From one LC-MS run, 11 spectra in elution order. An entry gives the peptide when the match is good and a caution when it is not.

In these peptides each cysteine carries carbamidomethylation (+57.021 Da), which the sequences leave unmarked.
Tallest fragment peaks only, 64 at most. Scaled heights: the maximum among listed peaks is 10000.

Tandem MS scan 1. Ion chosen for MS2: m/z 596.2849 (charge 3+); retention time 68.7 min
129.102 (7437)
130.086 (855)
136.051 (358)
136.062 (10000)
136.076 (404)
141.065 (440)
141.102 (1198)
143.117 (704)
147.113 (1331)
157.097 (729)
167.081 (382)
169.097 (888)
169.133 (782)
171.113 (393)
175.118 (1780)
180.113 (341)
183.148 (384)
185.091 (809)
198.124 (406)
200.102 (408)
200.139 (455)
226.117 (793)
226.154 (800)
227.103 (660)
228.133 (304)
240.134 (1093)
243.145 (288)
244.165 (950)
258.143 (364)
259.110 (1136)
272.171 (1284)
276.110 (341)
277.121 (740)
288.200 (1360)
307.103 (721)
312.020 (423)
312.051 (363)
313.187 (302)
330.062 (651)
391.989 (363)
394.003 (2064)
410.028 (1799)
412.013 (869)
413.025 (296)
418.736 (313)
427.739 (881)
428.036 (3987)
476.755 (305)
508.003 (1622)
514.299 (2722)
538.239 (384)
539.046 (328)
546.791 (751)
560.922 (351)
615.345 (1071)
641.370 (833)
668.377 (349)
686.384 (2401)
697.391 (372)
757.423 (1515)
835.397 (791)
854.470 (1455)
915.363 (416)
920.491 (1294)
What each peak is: 175.118 y(1); 288.200 y(2); 514.299 y(4); 615.345 y(5); 686.384 y(6); 757.423 y(7); 854.470 y(8); 427.739 y(8)^2; 313.187 b(3); 157.097 b(3)^2; 668.377 y(6)-18; 418.736 y(8)-18^2; 198.124 b(2)-18; 240.134 b(5)-98^2; 835.397 b(9)-98; 915.363 b(9)-18
First choice: KSPS[Phospho]PPDGSPAATPEIR [medium, 80%]; alternatively KSPSPPDGS[Phospho]PAATPEIR [very low, 10%]; alternatively KS[Phospho]PSPPDGSPAATPEIR [very low, 5%]

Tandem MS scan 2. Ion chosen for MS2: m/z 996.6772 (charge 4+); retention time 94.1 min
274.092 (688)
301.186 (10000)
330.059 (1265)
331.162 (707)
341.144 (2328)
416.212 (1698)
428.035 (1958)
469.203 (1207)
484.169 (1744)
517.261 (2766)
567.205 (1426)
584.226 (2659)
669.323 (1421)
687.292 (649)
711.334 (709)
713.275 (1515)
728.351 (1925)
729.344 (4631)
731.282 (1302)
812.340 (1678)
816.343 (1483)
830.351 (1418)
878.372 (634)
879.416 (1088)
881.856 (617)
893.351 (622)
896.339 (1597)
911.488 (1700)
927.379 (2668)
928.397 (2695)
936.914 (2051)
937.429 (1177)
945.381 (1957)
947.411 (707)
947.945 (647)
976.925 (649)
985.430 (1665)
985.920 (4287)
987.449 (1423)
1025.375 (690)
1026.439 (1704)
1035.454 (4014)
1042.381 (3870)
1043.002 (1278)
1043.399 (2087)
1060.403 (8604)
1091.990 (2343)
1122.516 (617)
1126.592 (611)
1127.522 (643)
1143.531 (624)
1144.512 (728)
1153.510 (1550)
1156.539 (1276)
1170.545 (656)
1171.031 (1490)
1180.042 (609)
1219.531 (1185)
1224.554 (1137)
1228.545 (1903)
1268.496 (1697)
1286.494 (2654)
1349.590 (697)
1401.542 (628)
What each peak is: 301.186 y(3); 416.212 y(4); 517.261 y(5); 729.344 y(7); 928.397 y(18)^2; 985.920 y(19)^2; 1035.454 y(20)^2; 1091.990 y(21)^2; 1127.522 y(22)^2; 1171.031 y(23)^2; 731.282 b(7); 830.351 b(8); 945.381 b(9); 1060.403 b(10); 1286.494 b(12); 711.334 y(7)-18; 1156.539 y(11)-18; 879.416 y(18)-98^2; 936.914 y(19)-98^2; 976.925 y(19)-18^2; 1026.439 y(20)-18^2; 1043.002 y(21)-98^2; 1219.531 y(24)-17^2; 713.275 b(7)-18; 812.340 b(8)-18; 927.379 b(9)-18; 1042.381 b(10)-18; 1043.399 b(10)-17; 1268.496 b(12)-18; 341.144 int(PEN); 469.203 int(PENQ)
First choice: EDEKGGDVDDPENQNSALVDTDAS[Phospho]GGLTKESPDTN[Deamidated]GPK at M+1 [fairly high, 90%]
PTMs: phosphorylation on S24 and deamidation on N35; Elemental formula: C157H249N44O75P; Intensity explained: 68%; Bonds covered: 15 of 37

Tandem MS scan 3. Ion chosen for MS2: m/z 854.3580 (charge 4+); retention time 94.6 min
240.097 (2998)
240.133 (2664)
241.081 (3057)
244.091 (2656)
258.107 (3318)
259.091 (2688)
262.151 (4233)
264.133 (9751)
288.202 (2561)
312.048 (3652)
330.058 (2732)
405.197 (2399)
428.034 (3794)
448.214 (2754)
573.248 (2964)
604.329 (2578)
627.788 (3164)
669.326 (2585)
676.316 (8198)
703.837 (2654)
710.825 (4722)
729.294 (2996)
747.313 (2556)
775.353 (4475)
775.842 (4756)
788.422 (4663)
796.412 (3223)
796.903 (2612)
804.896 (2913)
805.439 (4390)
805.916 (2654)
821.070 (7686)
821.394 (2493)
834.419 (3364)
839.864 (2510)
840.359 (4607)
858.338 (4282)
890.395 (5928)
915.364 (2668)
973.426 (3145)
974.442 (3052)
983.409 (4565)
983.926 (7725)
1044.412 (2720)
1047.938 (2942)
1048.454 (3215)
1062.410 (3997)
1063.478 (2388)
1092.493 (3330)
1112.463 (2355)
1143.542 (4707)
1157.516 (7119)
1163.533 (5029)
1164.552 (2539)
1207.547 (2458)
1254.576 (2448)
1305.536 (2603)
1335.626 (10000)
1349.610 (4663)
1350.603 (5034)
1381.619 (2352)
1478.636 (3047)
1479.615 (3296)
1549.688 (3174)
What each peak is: 405.197 y(3); 604.329 y(5); 834.419 y(7); 1092.493 y(9); 1163.533 y(10); 1349.610 y(12); 1478.636 y(13); 1549.688 y(14); 775.353 y(14)^2; 839.864 y(15)^2; 890.395 y(16)^2; 983.409 y(18)^2; 1047.938 y(19)^2; 1112.463 y(20)^2; 747.313 b(7); 1062.410 b(10); 729.294 b(7)-18; 858.338 b(8)-18; 915.364 b(9)-18; 1044.412 b(10)-18; 240.097 int(AEG-18); 258.107 int(AEG); 840.359 y(15)^2 iso1; 1350.603 y(12) iso1
First choice: EGSSEKEEGEQEEGETEAEGEAEETEAKEEK at M+1 [fairly high, 95%]
PTMs: none; Elemental formula: C134H209N35O69; Intensity explained: 35%; Bonds covered: 15 of 30; Source protein: Neurofilament medium polypeptide (NEFM, F6XT64)

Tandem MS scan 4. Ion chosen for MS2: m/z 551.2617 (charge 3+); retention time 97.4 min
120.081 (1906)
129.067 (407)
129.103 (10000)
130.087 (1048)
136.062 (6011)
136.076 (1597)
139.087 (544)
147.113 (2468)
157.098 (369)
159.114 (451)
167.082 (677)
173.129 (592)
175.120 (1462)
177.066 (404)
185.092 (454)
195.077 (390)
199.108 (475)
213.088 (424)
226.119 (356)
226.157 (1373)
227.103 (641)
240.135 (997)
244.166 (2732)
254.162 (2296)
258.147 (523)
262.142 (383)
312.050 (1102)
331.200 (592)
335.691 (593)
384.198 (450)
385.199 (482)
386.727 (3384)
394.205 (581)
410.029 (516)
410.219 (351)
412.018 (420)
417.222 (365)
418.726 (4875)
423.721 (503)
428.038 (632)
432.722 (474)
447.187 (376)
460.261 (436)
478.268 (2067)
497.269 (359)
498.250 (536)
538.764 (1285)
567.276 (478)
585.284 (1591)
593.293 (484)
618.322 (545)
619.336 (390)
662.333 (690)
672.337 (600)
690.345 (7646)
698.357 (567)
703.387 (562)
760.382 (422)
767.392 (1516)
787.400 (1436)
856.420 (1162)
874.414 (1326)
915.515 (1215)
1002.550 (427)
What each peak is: 147.113 y(1); 244.166 y(2); 331.200 y(3); 478.268 y(4); 593.293 y(5); 690.345 y(6); 787.400 y(7); 394.205 y(7)^2; 254.162 b(2); 498.250 b(4); 585.284 b(5); 698.357 b(6); 129.103 y(1)-18; 130.087 y(1)-17; 226.157 y(2)-18; 157.098 y(3)-18^2; 460.261 y(4)-18; 672.337 y(6)-18; 385.199 y(7)-18^2; 856.420 y(8)-98; 567.276 b(5)-18; 767.392 b(7)-98; 384.198 b(7)-98^2; 432.722 b(8)-98^2; 538.764 b(10)-98^2; 167.082 int(SP-18); 185.092 int(SP); 213.088 int(PD); 447.187 int(PDFS); 120.081 imm F
First choice: PRPM[Oxidation]SIS[Phospho]PPDFSPK [medium, 80%]; alternatively PRP[Oxidation]MSIS[Phospho]PPDFSPK [very low, 20%]

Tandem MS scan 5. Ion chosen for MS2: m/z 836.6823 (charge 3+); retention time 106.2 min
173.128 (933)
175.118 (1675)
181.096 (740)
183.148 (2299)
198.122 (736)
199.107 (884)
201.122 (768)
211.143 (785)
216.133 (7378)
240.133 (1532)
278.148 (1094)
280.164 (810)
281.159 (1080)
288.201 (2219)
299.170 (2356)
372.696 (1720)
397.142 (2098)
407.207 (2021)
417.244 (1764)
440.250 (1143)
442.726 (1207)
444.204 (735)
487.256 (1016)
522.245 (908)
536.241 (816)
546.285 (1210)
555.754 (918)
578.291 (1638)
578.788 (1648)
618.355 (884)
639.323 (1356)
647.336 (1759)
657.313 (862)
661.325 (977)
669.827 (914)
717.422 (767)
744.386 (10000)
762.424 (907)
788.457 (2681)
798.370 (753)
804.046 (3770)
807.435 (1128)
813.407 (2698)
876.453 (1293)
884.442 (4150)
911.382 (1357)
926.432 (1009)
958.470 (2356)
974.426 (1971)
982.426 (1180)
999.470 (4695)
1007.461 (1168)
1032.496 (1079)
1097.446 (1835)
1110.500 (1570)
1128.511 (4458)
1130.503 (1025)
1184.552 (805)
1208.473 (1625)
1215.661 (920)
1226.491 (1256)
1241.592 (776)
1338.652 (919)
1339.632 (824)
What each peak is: 175.118 y(1); 288.201 y(2); 417.244 y(3); 546.285 y(4); 647.336 y(5); 744.386 y(6); 372.696 y(6)^2; 911.382 y(7); 982.426 y(8); 1097.446 y(9); 1226.491 y(10); 216.133 b(2); 397.142 b(3); 813.407 y(7)-98; 407.207 y(7)-98^2; 884.442 y(8)-98; 442.726 y(8)-98^2; 999.470 y(9)-98; 1128.511 y(10)-98; 1208.473 y(10)-18; 1241.592 y(11)-98; 1338.652 y(12)-98; 669.827 y(12)-98^2; 1007.461 y(18)-98^2; 198.122 b(2)-18; 199.107 b(2)-17; 299.170 b(3)-98; 807.435 b(8)-98; 444.204 b(8)-18^2; 974.426 b(9)-98; 536.241 b(10)-98^2; 657.313 b(12)-98^2; 183.148 int(PI-28); 211.143 int(PI)
First choice: SKT[Phospho]PPSNLS[Phospho]PIEDAS[Phospho]PTEELR [fairly high, 85%]; alternatively SKTPPS[Phospho]NLS[Phospho]PIEDAS[Phospho]PTEELR [very low, 5%]
PTMs: phosphorylation on T3, phosphorylation on S9 and phosphorylation on S15; Elemental formula: C96H161N26O46P3; Intensity explained: 66%; Bonds covered: 12 of 20

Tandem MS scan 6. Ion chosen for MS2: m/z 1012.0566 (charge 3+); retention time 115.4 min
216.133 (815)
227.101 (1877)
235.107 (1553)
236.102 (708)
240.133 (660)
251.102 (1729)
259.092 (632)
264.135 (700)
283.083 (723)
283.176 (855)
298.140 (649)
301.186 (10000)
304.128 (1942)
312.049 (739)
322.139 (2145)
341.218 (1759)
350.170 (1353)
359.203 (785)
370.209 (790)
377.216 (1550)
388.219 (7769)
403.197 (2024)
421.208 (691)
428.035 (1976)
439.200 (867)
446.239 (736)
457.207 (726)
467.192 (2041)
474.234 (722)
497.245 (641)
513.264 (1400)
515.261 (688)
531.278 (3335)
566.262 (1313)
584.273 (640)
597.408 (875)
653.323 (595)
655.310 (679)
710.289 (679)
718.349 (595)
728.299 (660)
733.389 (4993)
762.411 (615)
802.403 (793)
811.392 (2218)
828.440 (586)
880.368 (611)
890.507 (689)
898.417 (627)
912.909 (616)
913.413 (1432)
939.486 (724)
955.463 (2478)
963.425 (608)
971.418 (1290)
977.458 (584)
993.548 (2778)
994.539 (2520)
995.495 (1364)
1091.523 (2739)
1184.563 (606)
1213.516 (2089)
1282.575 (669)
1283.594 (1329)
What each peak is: 301.186 y(3); 388.219 y(4); 733.389 y(7); 1213.516 y(11); 235.107 b(2); 322.139 b(3); 584.273 b(5); 655.310 b(6); 283.176 y(3)-18; 370.209 y(4)-18; 802.403 y(8)-98; 304.128 b(3)-18; 467.192 b(4)-18; 566.262 b(5)-18; 350.170 int(SYV); 421.208 int(SYVA)
First choice: AYSYVASSS[Phospho]PPLS[Phospho]PSS[Phospho]PSES[Phospho]PTFSPGK [very low, 35%]; alternatively AYSYVASS[Phospho]SPPLS[Phospho]PSS[Phospho]PSES[Phospho]PTFSPGK [very low, 10%]; alternatively AYSYVASSS[Phospho]PPLS[Phospho]PS[Phospho]SPSES[Phospho]PTFSPGK [very low, 10%]; alternatively AYSYVASS[Phospho]S[Phospho]PPLS[Phospho]PSSPSES[Phospho]PTFSPGK [very low, 10%]

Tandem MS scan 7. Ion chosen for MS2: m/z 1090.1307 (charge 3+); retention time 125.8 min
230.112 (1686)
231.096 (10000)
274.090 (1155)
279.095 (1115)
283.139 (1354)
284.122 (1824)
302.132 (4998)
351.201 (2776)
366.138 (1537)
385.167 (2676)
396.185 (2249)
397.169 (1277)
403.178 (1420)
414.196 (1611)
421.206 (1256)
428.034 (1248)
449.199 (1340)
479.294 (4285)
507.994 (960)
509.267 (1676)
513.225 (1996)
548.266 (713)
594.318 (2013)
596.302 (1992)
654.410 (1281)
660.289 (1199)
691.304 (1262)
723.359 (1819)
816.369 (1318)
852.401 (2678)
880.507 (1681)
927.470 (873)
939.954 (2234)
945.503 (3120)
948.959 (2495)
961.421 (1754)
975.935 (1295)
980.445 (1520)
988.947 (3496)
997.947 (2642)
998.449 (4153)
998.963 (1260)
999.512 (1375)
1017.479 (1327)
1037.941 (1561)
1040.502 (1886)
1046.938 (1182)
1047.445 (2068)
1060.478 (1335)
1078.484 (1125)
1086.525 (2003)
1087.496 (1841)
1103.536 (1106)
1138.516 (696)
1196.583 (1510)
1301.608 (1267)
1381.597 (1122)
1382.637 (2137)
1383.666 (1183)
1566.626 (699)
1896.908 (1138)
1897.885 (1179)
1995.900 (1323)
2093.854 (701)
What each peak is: 351.201 y(3); 479.294 y(4); 594.318 y(5); 723.359 y(6); 852.401 y(7); 231.096 b(2); 302.132 b(3); 403.178 b(4); 816.369 b(8); 1078.484 b(10); 1046.938 y(19)-98^2; 284.122 b(3)-18; 385.167 b(4)-18; 513.225 b(5)-18; 961.421 b(9)-18; 1060.478 b(10)-18; 230.112 int(AGT); 414.196 int(QGLD); 449.199 int(GLDY); 1047.445 y(19)-98^2 iso1
First choice: TEATQGLDYVPSAGTIS[Phospho]PTS[Phospho]S[Phospho]LEEDKGFK [very low, 15%]; alternatively TEATQGLDYVPS[Phospho]AGTIS[Phospho]PTS[Phospho]SLEEDKGFK [very low, 10%]; alternatively TEATQGLDYVPS[Phospho]AGTIS[Phospho]PTSS[Phospho]LEEDKGFK [very low, 10%]; alternatively TEATQGLDYVPSAGTIS[Phospho]PT[Phospho]SS[Phospho]LEEDKGFK [very low, 10%]

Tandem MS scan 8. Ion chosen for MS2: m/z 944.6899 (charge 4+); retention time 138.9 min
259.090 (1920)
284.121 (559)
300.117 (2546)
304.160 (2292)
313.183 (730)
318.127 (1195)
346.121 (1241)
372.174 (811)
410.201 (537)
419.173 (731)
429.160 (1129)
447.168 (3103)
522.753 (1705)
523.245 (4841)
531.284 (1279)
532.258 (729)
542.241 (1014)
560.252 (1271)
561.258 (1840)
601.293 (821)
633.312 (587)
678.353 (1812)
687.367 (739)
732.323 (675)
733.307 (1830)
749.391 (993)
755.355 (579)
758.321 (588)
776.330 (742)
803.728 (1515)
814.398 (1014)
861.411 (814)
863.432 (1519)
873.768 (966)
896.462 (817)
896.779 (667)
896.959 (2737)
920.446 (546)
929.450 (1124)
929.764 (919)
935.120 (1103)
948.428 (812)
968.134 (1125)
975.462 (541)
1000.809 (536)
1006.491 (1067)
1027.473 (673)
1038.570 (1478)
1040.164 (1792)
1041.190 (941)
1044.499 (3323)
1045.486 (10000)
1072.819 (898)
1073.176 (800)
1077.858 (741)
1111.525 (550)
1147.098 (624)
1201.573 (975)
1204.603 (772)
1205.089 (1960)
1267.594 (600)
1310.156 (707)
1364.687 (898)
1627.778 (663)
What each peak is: 304.160 y(2); 561.258 y(4); 733.307 y(6); 861.411 y(7); 948.428 y(8); 1045.486 y(9); 523.245 y(9)^2; 1201.573 y(11); 601.293 y(11)^2; 1627.778 y(15); 814.398 y(15)^2; 1006.491 y(18)^2; 1205.089 y(21)^2; 803.728 y(21)^3; 1310.156 y(23)^2; 873.768 y(23)^3; 929.450 y(24)^3; 1000.809 y(26)^3; 1072.819 y(28)^3; 318.127 b(3); 447.168 b(4); 560.252 b(5); 776.330 b(7); 1027.473 y(9)-18; 300.117 b(3)-18; 429.160 b(4)-18; 542.241 b(5)-18; 758.321 b(7)-18; 1267.594 b(23)-98^2; 419.173 a(4); 532.258 a(5); 259.090 int(EE); 313.183 int(PSK); 346.121 int(SEE); 372.174 int(EEL)
First choice: TSEELTDVDS[Phospho]PLPHYRVEPSLEGVPSKGN[Deamidated]QEER [fairly high, 90%]
PTMs: phosphorylation on S10 and deamidation on N29; Elemental formula: C157H248N43O63P; Intensity explained: 63%; Bonds covered: 16 of 32

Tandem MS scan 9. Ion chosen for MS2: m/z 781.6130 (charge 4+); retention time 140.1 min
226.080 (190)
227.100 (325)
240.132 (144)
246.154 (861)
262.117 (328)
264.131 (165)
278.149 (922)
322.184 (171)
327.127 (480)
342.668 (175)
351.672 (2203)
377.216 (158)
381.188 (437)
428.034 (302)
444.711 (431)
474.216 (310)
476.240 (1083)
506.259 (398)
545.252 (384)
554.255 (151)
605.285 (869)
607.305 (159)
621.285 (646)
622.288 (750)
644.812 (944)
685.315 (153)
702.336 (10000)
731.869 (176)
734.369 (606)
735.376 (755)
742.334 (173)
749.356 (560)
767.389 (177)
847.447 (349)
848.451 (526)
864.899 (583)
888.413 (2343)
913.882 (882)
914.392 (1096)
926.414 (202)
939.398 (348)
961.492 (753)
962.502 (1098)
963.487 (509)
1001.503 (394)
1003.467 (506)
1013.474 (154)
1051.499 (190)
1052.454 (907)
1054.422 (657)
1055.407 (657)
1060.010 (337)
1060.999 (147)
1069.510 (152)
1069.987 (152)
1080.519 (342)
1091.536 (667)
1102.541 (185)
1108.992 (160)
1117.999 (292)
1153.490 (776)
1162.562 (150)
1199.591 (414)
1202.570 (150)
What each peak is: 246.154 y(2); 476.240 y(4); 605.285 y(5); 702.336 y(6); 351.672 y(6)^2; 888.413 y(7); 444.711 y(7)^2; 1001.503 y(8); 1102.541 y(9); 1199.591 y(10); 474.216 b(4); 545.252 b(5); 913.882 b(17)^2; 1117.999 b(21)^2; 685.315 y(6)-17; 342.668 y(6)-18^2; 742.334 b(7)-98; 926.414 b(9)-98; 864.899 b(17)-98^2; 1052.454 b(20)-18^2; 1108.992 b(21)-18^2; 227.100 int(PE); 914.392 b(17)^2 iso1
First choice: SEKEAQS[Phospho]PSPPHPVSMGPPTLWPETEAR at M+1 [low, 45%]; alternatively SEKEAQSPS[Phospho]PPHPVSMGPPTLWPETEAR at M+1 [very low, 30%]; alternatively SEKEAQSPSPPHPVS[Phospho]MGPPTLWPETEAR at M+1 [very low, 15%]
Source protein: Microtubule-associated protein 1A (MAP1A, H9Z8Z8)

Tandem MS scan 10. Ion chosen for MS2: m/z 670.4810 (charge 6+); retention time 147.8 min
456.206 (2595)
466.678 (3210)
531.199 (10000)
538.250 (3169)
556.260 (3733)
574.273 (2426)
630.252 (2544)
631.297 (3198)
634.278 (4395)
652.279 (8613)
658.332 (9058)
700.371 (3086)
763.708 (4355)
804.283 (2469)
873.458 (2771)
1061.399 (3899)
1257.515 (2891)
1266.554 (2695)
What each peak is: 658.332 y(6); 873.458 y(8); 804.283 b(6); 466.678 b(7)^2; 1061.399 b(8); 531.199 b(8)^2; 1257.515 b(10)-18; 456.206 int(PSAAE)
First choice: M[Oxidation]EFHDQQELTPSAAEPLDTKEEESEKQSKPGEDLK at M+1 [low, 55%]

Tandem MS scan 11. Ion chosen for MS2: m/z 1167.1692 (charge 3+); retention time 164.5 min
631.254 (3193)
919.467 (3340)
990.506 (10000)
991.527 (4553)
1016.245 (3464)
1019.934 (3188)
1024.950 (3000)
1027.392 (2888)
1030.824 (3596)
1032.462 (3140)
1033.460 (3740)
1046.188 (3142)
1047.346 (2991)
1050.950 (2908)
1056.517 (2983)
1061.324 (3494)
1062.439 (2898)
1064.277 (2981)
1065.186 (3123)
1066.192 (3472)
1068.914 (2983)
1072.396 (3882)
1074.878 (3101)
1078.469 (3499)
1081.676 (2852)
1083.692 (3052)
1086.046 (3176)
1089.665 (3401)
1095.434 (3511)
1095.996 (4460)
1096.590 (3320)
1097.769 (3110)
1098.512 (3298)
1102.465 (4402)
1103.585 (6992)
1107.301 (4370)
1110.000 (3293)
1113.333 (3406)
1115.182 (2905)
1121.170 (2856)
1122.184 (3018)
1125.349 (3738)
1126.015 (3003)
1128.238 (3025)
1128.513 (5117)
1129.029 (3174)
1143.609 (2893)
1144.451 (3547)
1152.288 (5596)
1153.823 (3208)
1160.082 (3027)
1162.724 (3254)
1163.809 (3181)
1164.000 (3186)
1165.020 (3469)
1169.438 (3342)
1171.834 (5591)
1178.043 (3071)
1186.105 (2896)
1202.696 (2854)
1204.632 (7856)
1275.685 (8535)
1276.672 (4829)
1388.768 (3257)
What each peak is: 919.467 y(9); 990.506 y(10); 1103.585 y(11); 1204.632 y(12); 1275.685 y(13); 1388.768 y(14); 1129.029 y(21)^2; 631.254 b(5); 1047.346 b(18)-18^2
First choice: HLS[Phospho]NVSSTGS[Phospho]IDM[Oxidation]VDS[Phospho]PQLATLADEVSASLAK [very low, 20%]; alternatively HLS[Phospho]NVSS[Phospho]TGSIDM[Oxidation]VDS[Phospho]PQLATLADEVSASLAK [very low, 15%]; alternatively HLS[Phospho]NVS[Phospho]STGSIDM[Oxidation]VDS[Phospho]PQLATLADEVSASLAK [very low, 10%]; alternatively HLS[Phospho]NVSST[Phospho]GSIDM[Oxidation]VDS[Phospho]PQLATLADEVSASLAK [very low, 5%]

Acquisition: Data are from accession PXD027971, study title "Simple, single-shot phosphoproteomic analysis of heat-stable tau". Species in the dataset: Macaca mulatta and Rattus norvegicus. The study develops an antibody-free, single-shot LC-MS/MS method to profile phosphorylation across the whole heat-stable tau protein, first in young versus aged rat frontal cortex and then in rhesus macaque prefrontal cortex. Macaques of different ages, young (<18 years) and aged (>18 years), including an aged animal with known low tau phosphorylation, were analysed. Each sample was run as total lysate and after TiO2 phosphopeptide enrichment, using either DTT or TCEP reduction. Conditions of this sample: material: dorsolateral prefrontal cortex; time: 28.6 years of age; age group: aged; extract: heat-stable fraction, TiO2 phosphopeptide enrichment. The digesting enzyme was trypsin. Data were collected on Q Exactive.